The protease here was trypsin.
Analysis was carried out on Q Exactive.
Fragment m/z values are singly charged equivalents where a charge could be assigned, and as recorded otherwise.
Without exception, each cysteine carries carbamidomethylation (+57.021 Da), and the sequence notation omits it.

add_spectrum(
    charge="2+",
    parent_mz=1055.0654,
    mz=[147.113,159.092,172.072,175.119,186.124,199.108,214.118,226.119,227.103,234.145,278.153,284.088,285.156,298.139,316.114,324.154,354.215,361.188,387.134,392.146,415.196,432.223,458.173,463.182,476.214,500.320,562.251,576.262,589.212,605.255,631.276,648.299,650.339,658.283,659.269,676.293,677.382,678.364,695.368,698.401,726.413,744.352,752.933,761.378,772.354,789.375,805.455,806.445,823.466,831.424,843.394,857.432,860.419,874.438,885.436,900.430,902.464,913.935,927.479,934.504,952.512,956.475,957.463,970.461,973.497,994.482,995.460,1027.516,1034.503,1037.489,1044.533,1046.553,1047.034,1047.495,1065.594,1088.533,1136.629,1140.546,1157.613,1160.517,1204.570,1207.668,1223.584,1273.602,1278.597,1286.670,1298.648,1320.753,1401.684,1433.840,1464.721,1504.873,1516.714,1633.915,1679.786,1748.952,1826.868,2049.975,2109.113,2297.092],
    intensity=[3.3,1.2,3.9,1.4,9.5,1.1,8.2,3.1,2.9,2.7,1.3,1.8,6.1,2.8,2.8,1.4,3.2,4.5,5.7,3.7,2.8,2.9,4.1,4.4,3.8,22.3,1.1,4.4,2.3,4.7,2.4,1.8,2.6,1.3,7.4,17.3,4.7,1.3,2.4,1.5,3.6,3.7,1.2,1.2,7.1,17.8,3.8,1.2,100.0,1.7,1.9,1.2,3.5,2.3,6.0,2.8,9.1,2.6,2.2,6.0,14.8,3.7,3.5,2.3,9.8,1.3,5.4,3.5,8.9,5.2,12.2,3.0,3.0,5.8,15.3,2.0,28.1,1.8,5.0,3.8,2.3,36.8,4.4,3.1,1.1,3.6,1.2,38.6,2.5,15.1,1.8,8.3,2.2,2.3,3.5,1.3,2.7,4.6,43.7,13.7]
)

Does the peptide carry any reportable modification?
None to report.

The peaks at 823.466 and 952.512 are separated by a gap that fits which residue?
Delta = 129.046; match: glutamate (E) (residue mass 129.043).

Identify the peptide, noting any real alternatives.
NVFDEAILAALEPPEPQKK (near certain)

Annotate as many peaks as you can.
- 147.113: y(1)
- 186.124: a(2)
- 199.108: EP-CO internal
- 214.118: b(2)
- 226.119: PQ internal
- 227.103: EP internal
- 316.114: DEA internal
- 324.154: EPP internal
- 354.215: PQK internal
- 361.188: b(3)
- 392.146: FDE internal
- 463.182: FDEA internal
- 476.214: b(4)
- 500.320: y(4)
- 605.255: b(5)
- 648.299: a(6)
- 658.283: b(6)-H2O
- 659.269: b(6)-NH3
- 676.293: b(6)
- 726.413: y(6)
- 752.933: y(14)++
- 761.378: a(7)
- 772.354: b(7)-NH3
- 789.375: b(7)
- 805.455: y(7)-H2O
- 806.445: y(7)-NH3
- 823.466: y(7)
- 885.436: b(8)-NH3
- 902.464: b(8)
- 934.504: y(8)-H2O
- 952.512: y(8)
- 956.475: b(9)-NH3
- 973.497: b(9)
- 1027.516: b(10)-NH3
- 1044.533: b(10)
- 1046.553: precursor-NH3++
- 1065.594: y(9)
- 1136.629: y(10)
- 1157.613: b(11)
- 1207.668: y(11)
- 1286.670: b(12)
- 1320.753: y(12)
- 1433.840: y(13)
- 1504.873: y(14)
- 1633.915: y(15)
- 1748.952: y(16)
- 2109.113: precursor

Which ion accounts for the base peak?
The ion y(7) gives the peak at m/z 823.466; it corresponds to the last 7 residues (PPEPQKK), charge 1+.